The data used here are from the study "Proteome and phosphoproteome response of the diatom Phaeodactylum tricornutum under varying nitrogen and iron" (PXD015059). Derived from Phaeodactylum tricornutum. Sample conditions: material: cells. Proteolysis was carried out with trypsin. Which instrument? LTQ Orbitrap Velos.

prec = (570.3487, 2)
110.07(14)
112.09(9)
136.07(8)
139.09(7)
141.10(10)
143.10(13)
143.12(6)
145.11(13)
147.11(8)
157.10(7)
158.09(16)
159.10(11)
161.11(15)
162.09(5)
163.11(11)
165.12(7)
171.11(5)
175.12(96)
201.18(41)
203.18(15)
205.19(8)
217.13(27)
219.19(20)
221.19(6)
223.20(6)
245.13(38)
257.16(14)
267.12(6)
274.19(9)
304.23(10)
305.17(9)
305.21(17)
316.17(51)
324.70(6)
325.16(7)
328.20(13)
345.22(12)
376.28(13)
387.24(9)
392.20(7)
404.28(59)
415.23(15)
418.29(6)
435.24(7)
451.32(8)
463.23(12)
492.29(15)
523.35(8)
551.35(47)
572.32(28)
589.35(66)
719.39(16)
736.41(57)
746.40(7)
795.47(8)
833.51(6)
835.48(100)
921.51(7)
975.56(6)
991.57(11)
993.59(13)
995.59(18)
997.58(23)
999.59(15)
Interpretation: [iTRAQ8plex]-VFPFAVR
Chance of being right: 0.99
Formula: C49[13C]7H86N13[15N]O11
Calculated mass: 1138.6806 Da
Share of listed intensity explained: 55%
Bond coverage: 6 of 6
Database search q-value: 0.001
Protein's organism: Phaeodactylum tricornutum
Fragment assignments: 112.09 imm. R-NH3; 158.09 y1-NH3; 171.11 AV internal; 175.12 y1; 217.13 FP-CO internal; 245.13 FP internal; 257.16 y2-NH3; 274.19 y2; 316.17 PFA internal; 328.20 y3-NH3; 345.22 y3; 376.28 a1; 392.20 FPF internal; 404.28 b1; 415.23 PFAV internal; 463.23 FPFA internal; 492.29 y4; 523.35 a2; 551.35 b2; 572.32 y5-NH3; 589.35 y5; 719.39 y6-NH3; 736.41 y6; 795.47 b4